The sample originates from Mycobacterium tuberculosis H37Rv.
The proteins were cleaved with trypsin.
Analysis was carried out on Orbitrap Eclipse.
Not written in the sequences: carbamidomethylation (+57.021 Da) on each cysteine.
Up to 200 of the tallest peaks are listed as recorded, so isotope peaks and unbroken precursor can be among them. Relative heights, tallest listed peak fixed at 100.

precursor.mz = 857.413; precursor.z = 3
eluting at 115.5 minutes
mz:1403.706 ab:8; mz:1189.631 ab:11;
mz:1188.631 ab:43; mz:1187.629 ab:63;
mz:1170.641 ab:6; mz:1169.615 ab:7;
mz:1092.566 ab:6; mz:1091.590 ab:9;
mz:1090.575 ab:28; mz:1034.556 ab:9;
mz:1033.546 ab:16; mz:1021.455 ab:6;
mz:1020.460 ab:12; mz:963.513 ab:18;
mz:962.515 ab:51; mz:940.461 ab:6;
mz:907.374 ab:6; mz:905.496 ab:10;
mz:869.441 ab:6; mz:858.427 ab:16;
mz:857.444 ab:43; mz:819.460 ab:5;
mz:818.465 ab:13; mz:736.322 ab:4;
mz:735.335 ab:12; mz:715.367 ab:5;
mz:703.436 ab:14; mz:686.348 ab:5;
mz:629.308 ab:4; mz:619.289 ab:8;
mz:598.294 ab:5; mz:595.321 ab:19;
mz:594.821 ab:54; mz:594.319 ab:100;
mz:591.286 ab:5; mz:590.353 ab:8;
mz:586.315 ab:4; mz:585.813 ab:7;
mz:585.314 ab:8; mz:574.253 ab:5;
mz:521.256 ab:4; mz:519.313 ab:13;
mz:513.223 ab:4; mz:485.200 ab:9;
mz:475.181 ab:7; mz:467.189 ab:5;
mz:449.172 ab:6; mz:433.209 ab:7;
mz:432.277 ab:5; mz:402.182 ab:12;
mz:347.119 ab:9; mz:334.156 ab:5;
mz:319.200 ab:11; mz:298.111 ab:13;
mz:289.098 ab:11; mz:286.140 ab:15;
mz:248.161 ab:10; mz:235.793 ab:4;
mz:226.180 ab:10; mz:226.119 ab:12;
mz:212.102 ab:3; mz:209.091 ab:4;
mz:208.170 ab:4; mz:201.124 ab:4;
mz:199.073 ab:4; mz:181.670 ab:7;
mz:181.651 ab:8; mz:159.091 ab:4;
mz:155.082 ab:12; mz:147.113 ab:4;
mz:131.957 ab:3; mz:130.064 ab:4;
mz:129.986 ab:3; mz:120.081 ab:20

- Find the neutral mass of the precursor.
  By the relation M = (m/z − 1.00728) × 3, M is 2569.217 Da.

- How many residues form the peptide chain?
  It has 24 residues.

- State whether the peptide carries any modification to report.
  None.

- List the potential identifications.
  1. GDIFWCQLFSEPGAGSDLASLATK: 0.99

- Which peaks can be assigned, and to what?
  {"147.113": "y1", "248.161": "y2", "319.200": "y3", "519.313": "y5", "590.353": "y6", "703.436": "y7", "818.465": "y8", "905.496": "y9", "962.515": "y10", "1033.546": "y11", "1090.575": "y12", "1187.629": "y13", "594.319": "y13^2", "1403.706": "y15", "286.140": "b3", "433.209": "b4", "619.289": "b5", "907.374": "b7", "1020.460": "b8", "1169.615": "y13-18", "585.314": "y13-18^2", "155.082": "int PG", "201.124": "int SL", "226.119": "int PGA", "289.098": "int CQ", "334.156": "int FW", "347.119": "int WC", "402.182": "int CQL", "485.200": "int PGAGSD", "120.081": "F immonium", "159.091": "W immonium", "585.813": "y13-18^2 13C", "586.315": "y13-18^2 13C2", "594.821": "y13^2 13C", "595.321": "y13^2 13C2", "963.513": "y10 13C", "1021.455": "b8 13C", "1034.556": "y11 13C", "1188.631": "y13 13C", "1189.631": "y13 13C2"}

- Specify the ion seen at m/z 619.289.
  The peak at m/z 619.289 is b5: the first 5 residues (GDIFW), charge 1+.